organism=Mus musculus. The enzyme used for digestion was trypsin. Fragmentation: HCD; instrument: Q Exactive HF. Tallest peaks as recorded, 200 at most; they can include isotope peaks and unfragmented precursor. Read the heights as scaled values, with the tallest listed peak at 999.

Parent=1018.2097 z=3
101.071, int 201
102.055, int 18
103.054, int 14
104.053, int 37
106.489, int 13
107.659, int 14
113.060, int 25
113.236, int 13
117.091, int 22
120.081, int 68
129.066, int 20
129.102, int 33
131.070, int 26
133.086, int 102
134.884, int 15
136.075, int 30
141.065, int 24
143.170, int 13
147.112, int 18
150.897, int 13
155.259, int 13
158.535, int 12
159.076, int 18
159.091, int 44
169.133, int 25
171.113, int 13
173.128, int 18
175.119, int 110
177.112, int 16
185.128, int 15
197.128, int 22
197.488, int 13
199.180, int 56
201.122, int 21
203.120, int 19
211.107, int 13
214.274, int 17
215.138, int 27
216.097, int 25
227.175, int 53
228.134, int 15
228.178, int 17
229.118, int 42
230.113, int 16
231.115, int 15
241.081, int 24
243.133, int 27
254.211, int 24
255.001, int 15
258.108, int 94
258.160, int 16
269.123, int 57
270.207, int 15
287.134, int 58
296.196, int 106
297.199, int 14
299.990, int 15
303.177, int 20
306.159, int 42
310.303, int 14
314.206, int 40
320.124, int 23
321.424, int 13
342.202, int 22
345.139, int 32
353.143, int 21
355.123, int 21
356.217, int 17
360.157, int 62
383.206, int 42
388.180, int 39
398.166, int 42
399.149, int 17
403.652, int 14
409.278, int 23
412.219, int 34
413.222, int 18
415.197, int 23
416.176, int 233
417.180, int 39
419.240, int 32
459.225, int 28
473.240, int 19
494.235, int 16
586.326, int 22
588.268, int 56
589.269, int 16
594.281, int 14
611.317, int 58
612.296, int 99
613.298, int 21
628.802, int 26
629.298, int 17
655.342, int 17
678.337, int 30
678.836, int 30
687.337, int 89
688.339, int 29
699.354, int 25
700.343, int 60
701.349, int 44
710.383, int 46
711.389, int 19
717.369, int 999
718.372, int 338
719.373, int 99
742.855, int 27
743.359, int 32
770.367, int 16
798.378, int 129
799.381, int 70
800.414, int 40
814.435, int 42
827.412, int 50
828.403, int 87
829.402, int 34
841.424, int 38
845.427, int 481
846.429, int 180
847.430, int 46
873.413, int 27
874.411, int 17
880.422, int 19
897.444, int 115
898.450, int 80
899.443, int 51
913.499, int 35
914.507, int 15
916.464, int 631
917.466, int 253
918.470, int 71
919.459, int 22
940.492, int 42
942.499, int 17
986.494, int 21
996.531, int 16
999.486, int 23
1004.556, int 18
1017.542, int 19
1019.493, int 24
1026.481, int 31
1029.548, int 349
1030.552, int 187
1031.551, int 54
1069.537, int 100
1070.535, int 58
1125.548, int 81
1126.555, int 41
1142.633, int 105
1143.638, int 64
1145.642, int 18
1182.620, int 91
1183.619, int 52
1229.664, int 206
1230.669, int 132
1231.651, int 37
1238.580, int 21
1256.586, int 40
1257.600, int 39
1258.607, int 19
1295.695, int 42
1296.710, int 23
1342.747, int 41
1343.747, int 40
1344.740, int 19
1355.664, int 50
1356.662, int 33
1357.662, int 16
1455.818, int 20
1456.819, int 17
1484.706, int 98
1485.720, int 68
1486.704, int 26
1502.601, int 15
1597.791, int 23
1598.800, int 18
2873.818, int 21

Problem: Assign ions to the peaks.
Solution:
175.119 y1 +R
306.159 y2 +M
419.240 y3 +L
717.369 y6 +PSN
845.427 y7 +Q
916.464 y8 +A
1029.548 y9 +L
1142.633 y10 +L
1229.664 y11 +S
1342.747 y12 +L
1455.818 y13 +L
159.076 b2 +AS
287.134 b3 +Q
416.176 b4 +E
612.296 b6 +PV
798.378 b7 +W
897.444 b8 +V
1026.481 b9 +E
1125.548 b10 +V
1256.586 b11 +M
1355.664 b12 +V
1484.706 b13 +E
1597.791 b14 +I
699.354 y6-18
700.343 y6-17
827.412 y7-18
828.403 y7-17
899.443 y8-17
141.065 b2-18
269.123 b3-18
398.166 b4-18
399.149 b4-17
594.281 b6-18
880.422 b8-17
1238.580 b11-18
388.180 a4
169.133 internal PV-28
173.128 internal LS-28
185.128 internal LA
197.128 internal PV
199.180 internal IL-28
201.122 internal LS
203.120 internal VM-28
211.107 internal VE-18
215.138 internal EI-28
216.097 internal SQ
227.175 internal IL
228.134 internal NL
229.118 internal VE
230.113 internal QE-28
231.115 internal VM
243.133 internal EI
258.108 internal QE
296.196 internal LLS-18
314.206 internal LLS
342.202 internal VEI
345.139 internal SQE
356.217 internal EIL
360.157 internal EVM
383.206 internal PVW
412.219 internal PSNL
415.197 internal WVE
459.225 internal VEVM
473.240 internal MVEI
611.317 internal PVWVE
710.383 internal PVWVEV
101.071 immonium Q
102.055 immonium E
104.053 immonium M
159.091 immonium W
228.178 internal IL isotope
297.199 internal LLS-18 isotope
413.222 internal PSNL isotope
417.180 b4 isotope
613.298 b6 isotope
701.349 y6-17 isotope
711.389 internal PVWVEV isotope
718.372 y6 isotope
719.373 y6 2nd isotope
799.381 b7 isotope
829.402 y7-17 isotope
846.429 y7 isotope
847.430 y7 2nd isotope
898.450 b8 isotope
917.466 y8 isotope
918.470 y8 2nd isotope
1030.552 y9 isotope
1031.551 y9 2nd isotope
1126.555 b10 isotope
1143.638 y10 isotope
1230.669 y11 isotope
1257.600 b11 isotope
1258.607 b11 2nd isotope
1343.747 y12 isotope
1344.740 y12 2nd isotope
1356.662 b12 isotope
1357.662 b12 2nd isotope
1456.819 y13 isotope
1485.720 b13 isotope
1598.800 b14 isotope

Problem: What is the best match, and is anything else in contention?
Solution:
1) ASQEPVWVEVMVEILLSLLAQPSNLMR, 99%

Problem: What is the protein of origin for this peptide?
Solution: Myb-binding protein 1A (Mybbp1a, Q7TPV4), residues 639 to 665.

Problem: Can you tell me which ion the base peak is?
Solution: The signal at m/z 717.369 is annotated y6: the last 6 residues (PSNLMR), charge 1+.